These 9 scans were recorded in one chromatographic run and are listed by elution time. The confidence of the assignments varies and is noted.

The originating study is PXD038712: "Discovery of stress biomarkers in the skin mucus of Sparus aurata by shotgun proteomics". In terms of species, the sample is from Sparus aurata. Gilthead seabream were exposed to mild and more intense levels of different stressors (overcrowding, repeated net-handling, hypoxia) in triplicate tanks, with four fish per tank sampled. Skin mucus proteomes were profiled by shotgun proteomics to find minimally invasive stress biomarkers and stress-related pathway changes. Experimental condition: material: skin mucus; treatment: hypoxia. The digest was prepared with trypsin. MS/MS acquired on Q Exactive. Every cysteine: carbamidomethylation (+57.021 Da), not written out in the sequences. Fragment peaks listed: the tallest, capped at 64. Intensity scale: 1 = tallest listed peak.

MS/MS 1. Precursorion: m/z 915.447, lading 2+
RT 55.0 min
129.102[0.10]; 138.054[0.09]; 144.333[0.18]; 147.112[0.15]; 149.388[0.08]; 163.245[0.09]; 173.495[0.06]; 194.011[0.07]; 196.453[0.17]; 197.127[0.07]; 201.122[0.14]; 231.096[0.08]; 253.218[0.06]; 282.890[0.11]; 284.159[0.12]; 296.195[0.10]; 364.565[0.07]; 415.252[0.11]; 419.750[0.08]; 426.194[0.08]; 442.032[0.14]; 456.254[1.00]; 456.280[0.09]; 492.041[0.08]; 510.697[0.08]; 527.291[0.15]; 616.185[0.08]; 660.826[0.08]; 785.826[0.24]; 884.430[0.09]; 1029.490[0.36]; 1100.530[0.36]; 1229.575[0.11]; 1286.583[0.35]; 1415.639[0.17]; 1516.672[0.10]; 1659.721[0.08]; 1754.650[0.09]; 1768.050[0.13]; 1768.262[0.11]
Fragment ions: 201.12 -> b2+, 231.10 -> int. TE, 296.20 -> b3-H2O+, 415.25 -> b4+, 456.25 -> y4+, 527.29 -> y5+, 1029.49 -> y10+, 1100.53 -> y11+, 1229.58 -> y12+, 1286.58 -> y13+, 1415.64 -> y14+, 1516.67 -> y15+
Proposed peptides: {"LSLTEGEAN[Deamidated]GTQTAPPSR": 0.80, "LSLTEGEANGTQ[Deamidated]TAPPSR": 0.05}
Protein match: CAP-Gly domain containing linker protein 1 (CLIP1, A0A671VVG4)
Residues: 123-140

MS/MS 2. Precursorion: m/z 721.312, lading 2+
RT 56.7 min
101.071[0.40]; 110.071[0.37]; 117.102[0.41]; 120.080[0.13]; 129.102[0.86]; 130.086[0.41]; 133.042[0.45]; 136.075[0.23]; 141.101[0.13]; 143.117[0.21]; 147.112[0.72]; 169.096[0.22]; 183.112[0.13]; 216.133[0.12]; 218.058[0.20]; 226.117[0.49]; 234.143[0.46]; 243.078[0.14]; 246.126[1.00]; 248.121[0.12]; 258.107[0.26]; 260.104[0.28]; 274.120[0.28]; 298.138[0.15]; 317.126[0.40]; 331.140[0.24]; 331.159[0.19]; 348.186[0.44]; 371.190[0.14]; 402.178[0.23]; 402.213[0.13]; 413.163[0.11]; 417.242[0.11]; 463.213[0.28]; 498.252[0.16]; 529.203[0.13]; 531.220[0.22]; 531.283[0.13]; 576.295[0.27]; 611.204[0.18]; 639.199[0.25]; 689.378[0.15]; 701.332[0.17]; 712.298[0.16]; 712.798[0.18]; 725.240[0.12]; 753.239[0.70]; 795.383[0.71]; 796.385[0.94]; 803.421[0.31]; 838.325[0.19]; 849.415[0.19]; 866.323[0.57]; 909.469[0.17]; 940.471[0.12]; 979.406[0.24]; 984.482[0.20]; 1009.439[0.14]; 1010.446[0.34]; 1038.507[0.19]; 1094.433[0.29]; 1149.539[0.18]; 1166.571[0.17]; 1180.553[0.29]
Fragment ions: none
Proposed peptides: no confident match

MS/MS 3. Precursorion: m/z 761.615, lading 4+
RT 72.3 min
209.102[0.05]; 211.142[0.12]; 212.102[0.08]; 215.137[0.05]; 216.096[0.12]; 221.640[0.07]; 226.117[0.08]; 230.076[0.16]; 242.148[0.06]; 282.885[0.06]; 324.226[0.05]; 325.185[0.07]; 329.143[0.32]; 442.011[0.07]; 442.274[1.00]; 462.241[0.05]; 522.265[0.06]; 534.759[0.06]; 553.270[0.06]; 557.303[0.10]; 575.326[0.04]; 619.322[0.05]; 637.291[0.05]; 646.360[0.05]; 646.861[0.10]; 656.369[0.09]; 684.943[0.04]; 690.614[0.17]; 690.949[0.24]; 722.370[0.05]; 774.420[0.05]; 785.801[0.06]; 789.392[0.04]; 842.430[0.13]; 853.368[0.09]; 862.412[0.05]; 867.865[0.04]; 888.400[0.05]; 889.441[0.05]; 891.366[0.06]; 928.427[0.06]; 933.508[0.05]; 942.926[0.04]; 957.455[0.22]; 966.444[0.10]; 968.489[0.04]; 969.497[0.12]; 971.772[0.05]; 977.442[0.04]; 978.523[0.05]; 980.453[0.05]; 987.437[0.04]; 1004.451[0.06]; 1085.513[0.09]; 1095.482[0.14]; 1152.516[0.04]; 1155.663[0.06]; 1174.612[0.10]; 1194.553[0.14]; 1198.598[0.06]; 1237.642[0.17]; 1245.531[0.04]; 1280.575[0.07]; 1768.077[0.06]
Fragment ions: 211.14 -> b2+, 221.64 -> y4++, 325.19 -> b3+, 442.27 -> y4+, 462.24 -> int. PNIH, 557.30 -> y5+, 575.33 -> b5+, 646.36 -> b6+, 656.37 -> y6+, 774.42 -> b7+, 842.43 -> y8+, 862.41 -> y16++, 957.46 -> y9+, 977.44 -> y27+++, 1085.51 -> y10+, 1198.60 -> y11+
Proposed peptides: {"LPNIHAQQGNSCTSEHALQN[Deamidated]GEVDPAVR": 0.99}
Protein match: Aminoacyl tRNA synthetase complex interacting multifunctional protein 2 (AIMP2, A0A671XE01)
Residues: 25-52

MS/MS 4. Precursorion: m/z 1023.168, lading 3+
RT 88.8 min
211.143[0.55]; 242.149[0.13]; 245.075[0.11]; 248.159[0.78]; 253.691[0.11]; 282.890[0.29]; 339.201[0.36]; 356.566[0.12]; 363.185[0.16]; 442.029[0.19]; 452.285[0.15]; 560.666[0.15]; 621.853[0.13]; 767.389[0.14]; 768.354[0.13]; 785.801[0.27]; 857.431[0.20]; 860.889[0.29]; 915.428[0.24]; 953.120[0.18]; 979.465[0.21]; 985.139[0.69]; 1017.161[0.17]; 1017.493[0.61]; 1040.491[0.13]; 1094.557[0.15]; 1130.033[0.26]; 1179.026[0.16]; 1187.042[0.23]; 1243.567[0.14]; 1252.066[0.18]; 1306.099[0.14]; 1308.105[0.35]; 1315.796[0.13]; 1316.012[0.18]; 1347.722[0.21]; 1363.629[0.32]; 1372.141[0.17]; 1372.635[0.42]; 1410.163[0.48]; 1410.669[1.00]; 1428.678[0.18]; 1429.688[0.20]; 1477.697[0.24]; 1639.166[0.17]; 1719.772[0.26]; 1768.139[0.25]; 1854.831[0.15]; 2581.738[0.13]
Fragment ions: 211.14 -> b2+, 248.16 -> y2+, 339.20 -> int. PLQ, 363.19 -> y3+, 452.29 -> b4+, 767.39 -> b14++, 985.14 -> y27+++, 1017.16 -> precursor-NH3+++, 1017.49 -> precursor-NH3+++ iso1, 1187.04 -> y22++, 1308.11 -> y24++, 1347.72 -> b12+, 1363.63 -> y25-NH3++, 1372.14 -> y25++, 1372.64 -> y25++ iso1, 1410.16 -> b26++, 1410.67 -> b26++ iso1, 1428.68 -> y26++, 1719.77 -> y16+
Proposed peptides: {"LPLQLEDAVRPDGEGEEEGRATVNQDTK via the M+1 peak": 0.40, "LPLQLEDAVRPDGEGEEEGRATVN[Deamidated]QDTK": 0.25, "LPLQLEDAVRPDGEGEEEGRATVNQ[Deamidated]DTK": 0.10}

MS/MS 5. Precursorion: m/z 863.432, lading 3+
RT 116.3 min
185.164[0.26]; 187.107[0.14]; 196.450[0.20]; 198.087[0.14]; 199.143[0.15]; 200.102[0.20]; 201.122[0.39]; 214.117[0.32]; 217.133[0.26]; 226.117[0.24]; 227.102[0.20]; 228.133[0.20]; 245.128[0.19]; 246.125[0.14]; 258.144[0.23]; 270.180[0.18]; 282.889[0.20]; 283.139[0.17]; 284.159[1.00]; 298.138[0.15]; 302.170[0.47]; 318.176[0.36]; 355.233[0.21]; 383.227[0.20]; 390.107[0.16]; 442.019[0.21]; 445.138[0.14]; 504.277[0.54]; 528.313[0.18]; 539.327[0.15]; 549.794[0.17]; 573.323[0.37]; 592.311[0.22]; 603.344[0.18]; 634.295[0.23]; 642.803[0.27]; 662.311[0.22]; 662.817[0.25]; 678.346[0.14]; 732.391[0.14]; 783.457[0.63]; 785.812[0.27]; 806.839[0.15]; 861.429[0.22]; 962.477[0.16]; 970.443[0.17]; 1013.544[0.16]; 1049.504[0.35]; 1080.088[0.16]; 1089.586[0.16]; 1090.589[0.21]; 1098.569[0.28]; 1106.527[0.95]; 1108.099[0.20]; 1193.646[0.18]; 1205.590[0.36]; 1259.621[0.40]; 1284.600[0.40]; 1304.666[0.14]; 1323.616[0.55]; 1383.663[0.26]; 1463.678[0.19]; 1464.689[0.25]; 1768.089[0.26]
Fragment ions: 214.12 -> b2+, 270.18 -> int. AVV, 298.14 -> b3-NH3+, 318.18 -> y3+, 504.28 -> y5+, 603.34 -> y6+, 634.30 -> b12-NH3++, 642.80 -> b12++, 732.39 -> y7+, 861.43 -> y8+, 962.48 -> y9+, 1049.50 -> y10+, 1106.53 -> y11+, 1205.59 -> y12+, 1284.60 -> b12+, 1304.67 -> y13+, 1383.66 -> b13+
Proposed peptides: {"VNTTMN[Deamidated]GHLPFAVVGSTEEVSVGNK": 0.60, "VN[Deamidated]TTMNGHLPFAVVGSTEEVSVGNK": 0.10}

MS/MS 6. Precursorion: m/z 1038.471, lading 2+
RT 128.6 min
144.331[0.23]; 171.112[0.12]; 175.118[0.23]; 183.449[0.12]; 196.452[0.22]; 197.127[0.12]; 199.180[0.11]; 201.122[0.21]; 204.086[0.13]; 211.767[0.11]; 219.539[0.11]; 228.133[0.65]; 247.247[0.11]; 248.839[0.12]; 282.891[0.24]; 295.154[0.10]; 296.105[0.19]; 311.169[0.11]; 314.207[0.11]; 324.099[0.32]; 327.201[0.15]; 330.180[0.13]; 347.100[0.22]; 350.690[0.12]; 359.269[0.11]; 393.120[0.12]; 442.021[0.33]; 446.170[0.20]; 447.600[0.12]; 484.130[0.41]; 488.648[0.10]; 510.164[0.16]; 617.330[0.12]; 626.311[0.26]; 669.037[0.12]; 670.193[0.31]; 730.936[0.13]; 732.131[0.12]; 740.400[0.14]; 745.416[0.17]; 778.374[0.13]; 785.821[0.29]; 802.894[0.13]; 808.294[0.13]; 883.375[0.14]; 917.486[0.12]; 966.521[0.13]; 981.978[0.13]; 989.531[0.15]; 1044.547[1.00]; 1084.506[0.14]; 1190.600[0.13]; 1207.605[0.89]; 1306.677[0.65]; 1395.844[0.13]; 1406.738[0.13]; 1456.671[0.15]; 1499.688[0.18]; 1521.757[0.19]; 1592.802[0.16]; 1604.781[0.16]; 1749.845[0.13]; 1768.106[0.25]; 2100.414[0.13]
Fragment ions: 175.12 -> y1+, 296.11 -> a2+, 324.10 -> b2+, 347.10 -> int. CAD, 446.17 -> int. CADV, 484.13 -> b3+, 510.16 -> int. YCAD, 670.19 -> b5+, 745.42 -> y7+, 1044.55 -> y10+, 1207.61 -> y11+, 1306.68 -> y12+
Proposed peptides: {"CYCADVVYPMAVVATAER via the M+1 peak": 0.90}
Protein match: Rae1 protein homolog (RAE1, A0A671TL94)
Residues: 173-190

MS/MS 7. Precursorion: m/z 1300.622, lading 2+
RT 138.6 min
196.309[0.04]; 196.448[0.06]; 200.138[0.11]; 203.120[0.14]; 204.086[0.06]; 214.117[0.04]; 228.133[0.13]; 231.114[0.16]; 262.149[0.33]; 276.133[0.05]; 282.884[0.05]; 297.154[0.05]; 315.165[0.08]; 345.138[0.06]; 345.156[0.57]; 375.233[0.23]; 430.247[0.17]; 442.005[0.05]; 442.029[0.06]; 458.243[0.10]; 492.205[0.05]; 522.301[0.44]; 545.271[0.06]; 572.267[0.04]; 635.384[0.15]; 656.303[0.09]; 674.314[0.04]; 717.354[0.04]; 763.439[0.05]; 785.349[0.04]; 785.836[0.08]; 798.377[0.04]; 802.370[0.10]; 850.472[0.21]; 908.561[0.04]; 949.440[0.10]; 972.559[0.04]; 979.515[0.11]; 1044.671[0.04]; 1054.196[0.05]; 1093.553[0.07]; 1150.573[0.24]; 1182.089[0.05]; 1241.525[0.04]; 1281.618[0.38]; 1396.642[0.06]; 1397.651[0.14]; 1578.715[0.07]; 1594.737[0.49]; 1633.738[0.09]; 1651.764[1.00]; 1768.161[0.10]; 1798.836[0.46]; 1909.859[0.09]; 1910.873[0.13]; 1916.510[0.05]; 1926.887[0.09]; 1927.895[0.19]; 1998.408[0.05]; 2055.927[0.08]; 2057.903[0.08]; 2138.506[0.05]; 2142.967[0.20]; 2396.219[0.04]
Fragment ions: 200.14 -> int. NI-CO, 203.12 -> a2+, 214.12 -> int. VN, 228.13 -> int. NI, 231.11 -> b2+, 262.15 -> y2+, 276.13 -> int. QF, 297.15 -> int. NIS-H2O, 315.17 -> int. NIS, 345.14 -> int. SEQ, 345.16 -> b3+, 375.23 -> y3+, 430.25 -> a4+, 458.24 -> b4+, 492.21 -> int. SEQF, 522.30 -> y4+, 545.27 -> b5+, 635.38 -> y5+, 656.30 -> b6-H2O+, 674.31 -> b6+, 763.44 -> y6+, 785.35 -> b7-NH3+, 802.37 -> b7+, 850.47 -> y7+, 949.44 -> b8+, 979.52 -> y8+, 1093.55 -> y9+, 1150.57 -> y10+, 1281.62 -> y11+, 1396.64 -> y12+, 1594.74 -> y14+, 1651.76 -> y15+, 1798.84 -> y16+, 1909.86 -> y17-NH3+, 1910.87 -> y17-NH3+ iso1, 1926.89 -> y17+, 1927.90 -> y17+ iso1, 2055.93 -> y18+, 2142.97 -> y19+
Proposed peptides: {"MVNISEQFGPTDMGNESQIFISR": 0.90}
Protein match: Rab GDP dissociation inhibitor (GDI2, A0A671WL85)
Residues: 377-399

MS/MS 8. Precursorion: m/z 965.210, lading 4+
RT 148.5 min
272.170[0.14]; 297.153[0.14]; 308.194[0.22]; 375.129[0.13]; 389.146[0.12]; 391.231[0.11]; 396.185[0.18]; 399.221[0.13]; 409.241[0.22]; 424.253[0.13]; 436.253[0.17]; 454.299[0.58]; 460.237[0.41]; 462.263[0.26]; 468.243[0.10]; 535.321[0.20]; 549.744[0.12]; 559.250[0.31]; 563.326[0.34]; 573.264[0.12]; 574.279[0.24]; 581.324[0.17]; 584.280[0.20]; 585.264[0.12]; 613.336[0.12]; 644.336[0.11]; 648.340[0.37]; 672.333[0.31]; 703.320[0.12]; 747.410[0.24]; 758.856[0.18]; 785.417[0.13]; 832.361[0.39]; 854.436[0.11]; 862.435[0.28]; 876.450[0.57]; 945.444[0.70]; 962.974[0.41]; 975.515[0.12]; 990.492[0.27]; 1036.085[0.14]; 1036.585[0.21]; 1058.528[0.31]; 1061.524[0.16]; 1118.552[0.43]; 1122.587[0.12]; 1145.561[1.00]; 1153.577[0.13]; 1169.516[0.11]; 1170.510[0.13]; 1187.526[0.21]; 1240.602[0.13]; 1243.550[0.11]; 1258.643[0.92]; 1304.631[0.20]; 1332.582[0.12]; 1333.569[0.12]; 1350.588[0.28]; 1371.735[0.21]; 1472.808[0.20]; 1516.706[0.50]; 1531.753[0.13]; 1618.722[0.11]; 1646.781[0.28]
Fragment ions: 308.19 -> int. PPL, 409.24 -> int. PPLT, 424.25 -> int. PVIN, 462.26 -> y4+, 584.28 -> int. PVINC, 648.34 -> y5+, 747.41 -> y6+, 758.86 -> y13++, 862.44 -> y7+, 962.97 -> y17++, 990.49 -> y8+, 1061.52 -> y9+, 1118.55 -> y10+, 1169.52 -> b13-H2O+, 1170.51 -> b13-NH3+, 1187.53 -> b13+, 1304.63 -> y11+, 1332.58 -> b14-H2O+, 1333.57 -> b14-NH3+, 1350.59 -> b14+, 1516.71 -> y13+
Proposed peptides: {"SN[Deamidated]GLGPVMSGNTAYPVINCPPLTPDWGAQDVWSSLR": 0.65, "SNGLGPVMSGN[Deamidated]TAYPVINCPPLTPDWGAQDVWSSLR": 0.10}

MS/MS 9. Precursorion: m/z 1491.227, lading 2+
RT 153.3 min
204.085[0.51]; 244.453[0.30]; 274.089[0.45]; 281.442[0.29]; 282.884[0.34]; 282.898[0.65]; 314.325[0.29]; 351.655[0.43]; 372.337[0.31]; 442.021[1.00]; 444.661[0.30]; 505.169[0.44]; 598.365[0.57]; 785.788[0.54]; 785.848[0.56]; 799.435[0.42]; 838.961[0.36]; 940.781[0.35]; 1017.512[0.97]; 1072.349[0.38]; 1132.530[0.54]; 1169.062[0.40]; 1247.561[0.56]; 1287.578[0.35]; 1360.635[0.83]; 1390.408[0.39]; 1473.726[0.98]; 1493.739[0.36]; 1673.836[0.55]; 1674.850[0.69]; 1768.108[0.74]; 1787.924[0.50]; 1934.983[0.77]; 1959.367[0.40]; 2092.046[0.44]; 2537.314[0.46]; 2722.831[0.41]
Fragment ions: 505.17 -> b4+, 598.37 -> y5+, 799.44 -> y8+, 1017.51 -> y10+, 1132.53 -> y11+, 1247.56 -> y12+, 1360.64 -> y13+, 1473.73 -> y14+, 1673.84 -> y16+, 1674.85 -> y16+ iso1, 2092.05 -> y20+
Proposed peptides: {"CTQDELAASAFLTVLLDDSMGGSPVQVR via the M+1 peak": 0.90}
Protein match: Scinderin like b (scinlb, A0A671XT38)
Residues: 495-522